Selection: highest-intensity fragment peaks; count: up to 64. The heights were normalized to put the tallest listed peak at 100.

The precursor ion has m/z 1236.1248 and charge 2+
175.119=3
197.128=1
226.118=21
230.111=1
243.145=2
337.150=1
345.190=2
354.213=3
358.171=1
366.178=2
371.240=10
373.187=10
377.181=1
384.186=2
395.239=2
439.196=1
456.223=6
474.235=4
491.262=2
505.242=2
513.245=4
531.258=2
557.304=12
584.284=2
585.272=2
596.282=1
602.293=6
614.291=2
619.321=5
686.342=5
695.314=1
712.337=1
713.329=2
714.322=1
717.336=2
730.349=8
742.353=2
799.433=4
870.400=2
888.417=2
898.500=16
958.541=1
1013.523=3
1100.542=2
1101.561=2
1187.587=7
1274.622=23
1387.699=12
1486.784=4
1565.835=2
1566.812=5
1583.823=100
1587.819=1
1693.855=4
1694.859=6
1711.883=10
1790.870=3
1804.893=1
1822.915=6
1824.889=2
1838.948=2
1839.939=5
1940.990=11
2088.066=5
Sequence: SAPQFTQQPVISSSDVLEGEPVR
Estimated probability: 99%
Modified residues: none; Calculated mass: 2470.2340 Da; Explained intensity: 86%; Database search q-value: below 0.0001; Protein's organism: Schistosoma mansoni; Precursor neutral mass: 2470.235 Da
Peak identities: y1 = 175.119, int(PV) = 197.128, int(PQ) = 226.118, int(TQ) = 230.111, y3-NH3 = 354.213, int(TQQ) = 358.171, b4-H2O = 366.178, y3 = 371.240, int(PQF) = 373.187, int(QFT) = 377.181, b4 = 384.186, int(PQFT) = 474.235, int(QFTQ) = 505.242, b5-H2O = 513.245, b5 = 531.258, y5 = 557.304, int(PQFTQ) = 602.293, b6-H2O = 614.291, y6 = 686.342, int(PQFTQQ) = 730.349, b7-H2O = 742.353, y7 = 799.433, b8-H2O = 870.400, b8 = 888.417, y8 = 898.500, y9 = 1013.523, y11 = 1187.587, y12 = 1274.622, y13 = 1387.699, y14 = 1486.784, y15-NH3 = 1566.812, y15 = 1583.823, y16-H2O = 1693.855, y16-NH3 = 1694.859, y16 = 1711.883, y17-NH3 = 1822.915, y17 = 1839.939, y18 = 1940.990, y19 = 2088.066

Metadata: The sample analysed here came from Schistosoma mansoni. Recorded for this sample: material: male posterior third (back end); time: adult, 45 days after mouse infection; sex: male. Proteolysis was carried out with trypsin.